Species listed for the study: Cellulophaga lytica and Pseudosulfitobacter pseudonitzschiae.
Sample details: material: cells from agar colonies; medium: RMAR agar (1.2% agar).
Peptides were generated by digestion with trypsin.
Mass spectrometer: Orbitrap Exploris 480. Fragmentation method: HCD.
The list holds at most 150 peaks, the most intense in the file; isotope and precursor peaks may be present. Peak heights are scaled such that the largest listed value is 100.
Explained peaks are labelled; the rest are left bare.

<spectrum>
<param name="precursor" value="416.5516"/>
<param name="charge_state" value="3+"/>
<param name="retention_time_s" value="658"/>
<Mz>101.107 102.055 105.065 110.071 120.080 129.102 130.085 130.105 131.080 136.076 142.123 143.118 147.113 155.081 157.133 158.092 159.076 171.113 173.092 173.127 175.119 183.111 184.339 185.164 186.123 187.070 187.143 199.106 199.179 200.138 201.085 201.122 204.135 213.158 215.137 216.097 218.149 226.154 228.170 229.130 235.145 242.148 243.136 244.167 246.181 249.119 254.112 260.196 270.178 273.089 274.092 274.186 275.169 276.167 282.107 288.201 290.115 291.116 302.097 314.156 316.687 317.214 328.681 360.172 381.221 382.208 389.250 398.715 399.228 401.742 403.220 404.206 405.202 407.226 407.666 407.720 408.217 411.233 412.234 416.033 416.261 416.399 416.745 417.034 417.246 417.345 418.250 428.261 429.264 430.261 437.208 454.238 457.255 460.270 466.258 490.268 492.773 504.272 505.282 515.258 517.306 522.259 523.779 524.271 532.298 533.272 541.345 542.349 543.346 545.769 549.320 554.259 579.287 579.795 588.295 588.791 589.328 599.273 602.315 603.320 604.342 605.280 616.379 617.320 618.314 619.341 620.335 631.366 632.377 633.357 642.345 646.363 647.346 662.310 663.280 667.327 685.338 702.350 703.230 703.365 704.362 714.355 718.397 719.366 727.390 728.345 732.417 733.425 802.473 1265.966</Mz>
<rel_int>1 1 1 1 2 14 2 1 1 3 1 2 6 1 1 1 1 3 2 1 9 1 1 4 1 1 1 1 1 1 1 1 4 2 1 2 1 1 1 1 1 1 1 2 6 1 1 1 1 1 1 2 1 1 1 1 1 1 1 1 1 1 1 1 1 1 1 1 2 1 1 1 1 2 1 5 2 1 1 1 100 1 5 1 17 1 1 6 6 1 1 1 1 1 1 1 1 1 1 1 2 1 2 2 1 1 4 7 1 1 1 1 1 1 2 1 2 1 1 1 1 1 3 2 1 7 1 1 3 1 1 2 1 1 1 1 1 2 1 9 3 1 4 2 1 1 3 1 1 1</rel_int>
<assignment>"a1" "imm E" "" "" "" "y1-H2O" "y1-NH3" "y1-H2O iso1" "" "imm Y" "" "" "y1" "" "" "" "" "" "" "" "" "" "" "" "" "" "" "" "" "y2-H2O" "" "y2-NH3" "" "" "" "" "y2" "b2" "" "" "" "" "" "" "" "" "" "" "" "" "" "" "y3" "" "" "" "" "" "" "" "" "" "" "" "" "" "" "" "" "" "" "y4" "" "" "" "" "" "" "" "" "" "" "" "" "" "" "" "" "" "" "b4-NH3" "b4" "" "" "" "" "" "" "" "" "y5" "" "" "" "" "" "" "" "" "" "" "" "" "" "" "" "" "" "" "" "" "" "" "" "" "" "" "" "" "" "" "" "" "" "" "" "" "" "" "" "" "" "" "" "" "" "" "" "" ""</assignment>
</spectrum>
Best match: KPNNYNLEGAK, 0.90
Modified residues: none | Formula: C54H86N16O18 | Error: +1.9 ppm | Backbone bonds with an ion: 7 of 10 | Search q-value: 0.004 | From protein: Peptidase M23 (Celly_0022, F0RFB5) | Residues: 368-378 | Species: Cellulophaga lytica | Residues the ladder does not order: K1-P2, Y5-N6